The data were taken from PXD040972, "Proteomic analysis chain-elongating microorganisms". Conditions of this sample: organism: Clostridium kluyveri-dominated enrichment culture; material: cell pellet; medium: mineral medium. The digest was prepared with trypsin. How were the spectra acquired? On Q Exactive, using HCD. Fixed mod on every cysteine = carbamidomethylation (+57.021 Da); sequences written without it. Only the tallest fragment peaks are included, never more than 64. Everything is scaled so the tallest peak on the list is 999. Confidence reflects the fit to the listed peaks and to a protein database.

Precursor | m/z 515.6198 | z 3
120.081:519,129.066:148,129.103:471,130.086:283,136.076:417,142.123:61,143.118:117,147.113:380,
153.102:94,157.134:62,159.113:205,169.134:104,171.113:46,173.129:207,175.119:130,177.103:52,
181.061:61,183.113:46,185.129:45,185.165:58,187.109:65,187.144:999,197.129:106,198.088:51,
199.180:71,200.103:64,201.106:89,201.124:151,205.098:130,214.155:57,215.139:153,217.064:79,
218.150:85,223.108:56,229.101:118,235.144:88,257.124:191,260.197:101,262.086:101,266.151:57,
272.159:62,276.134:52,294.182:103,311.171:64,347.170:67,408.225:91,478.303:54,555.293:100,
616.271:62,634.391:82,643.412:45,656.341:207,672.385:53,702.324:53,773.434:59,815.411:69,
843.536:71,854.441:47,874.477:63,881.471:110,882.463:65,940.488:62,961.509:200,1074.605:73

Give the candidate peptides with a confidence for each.
TLGAQISTTGHFAIK
Probability: 99%

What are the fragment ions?
120.081 imm(F); 129.103 y1-H2O; 130.086 y1-NH3; 147.113 y1; 187.144 a2; 197.129 b2-H2O; 215.139 b2; 257.124 int GAQ; 260.197 y2; 272.159 b3; 478.303 y4; 672.385 y6; 773.434 y7; 874.477 y8; 961.509 y9; 1074.605 y10

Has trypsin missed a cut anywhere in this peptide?
Zero.

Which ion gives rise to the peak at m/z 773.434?
Peak m/z 773.434 -> y7: the last 7 residues (TGHFAIK), charge 1+.

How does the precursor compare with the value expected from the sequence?
m/z (calc) = 515.6192; error = +1.1 ppm.